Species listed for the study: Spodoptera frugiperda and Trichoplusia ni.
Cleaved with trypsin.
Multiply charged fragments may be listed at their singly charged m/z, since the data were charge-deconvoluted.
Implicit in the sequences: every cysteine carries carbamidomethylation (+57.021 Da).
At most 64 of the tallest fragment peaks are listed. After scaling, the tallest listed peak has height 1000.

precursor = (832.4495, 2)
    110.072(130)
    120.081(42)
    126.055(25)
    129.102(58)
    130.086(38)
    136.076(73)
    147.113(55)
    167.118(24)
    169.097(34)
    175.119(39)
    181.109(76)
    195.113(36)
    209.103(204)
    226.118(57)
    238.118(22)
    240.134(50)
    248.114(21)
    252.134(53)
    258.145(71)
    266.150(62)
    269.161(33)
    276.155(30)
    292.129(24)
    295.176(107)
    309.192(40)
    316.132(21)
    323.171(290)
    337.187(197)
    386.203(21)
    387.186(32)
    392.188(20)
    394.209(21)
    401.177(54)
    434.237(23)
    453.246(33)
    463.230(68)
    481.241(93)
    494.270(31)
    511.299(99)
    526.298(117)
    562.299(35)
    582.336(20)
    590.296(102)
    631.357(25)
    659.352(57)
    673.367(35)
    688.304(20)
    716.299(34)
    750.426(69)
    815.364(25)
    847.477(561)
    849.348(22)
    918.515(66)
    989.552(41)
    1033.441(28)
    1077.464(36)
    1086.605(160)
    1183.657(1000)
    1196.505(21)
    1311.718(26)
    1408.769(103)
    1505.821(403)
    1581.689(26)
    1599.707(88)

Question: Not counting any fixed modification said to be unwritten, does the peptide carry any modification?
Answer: Nope.

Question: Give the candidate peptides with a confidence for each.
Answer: ASPPGAPPAAPPAAPPAAR
Posterior probability: 99%

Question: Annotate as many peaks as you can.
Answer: 167.118 is internal PP-28, 169.097 is internal AP, 175.119 is y1, 195.113 is internal PP, 226.118 is internal PGA, 238.118 is b3-18, 240.134 is internal PAA, 252.134 is internal PPG, 266.150 is internal APP, 323.171 is internal PPGA, 337.187 is internal APPA, 392.188 is b5-18, 434.237 is internal PPAAP, 453.246 is a6, 463.230 is b6-18, 481.241 is b6, 494.270 is y5-17, 511.299 is y5, 582.336 is y6, 750.426 is y8, 847.477 is y9, 918.515 is y10, 989.552 is y11, 1086.605 is y12, 1183.657 is y13, 1311.718 is y15, 1408.769 is y16, 1505.821 is y17

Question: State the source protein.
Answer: LOW QUALITY PROTEIN: ras GTPase-activating protein-binding protein 2 (LOC118269656, A0A9R0EDE3, Spodoptera frugiperda), residues 318 to 336; the same sequence is also encoded elsewhere (other genes: 1).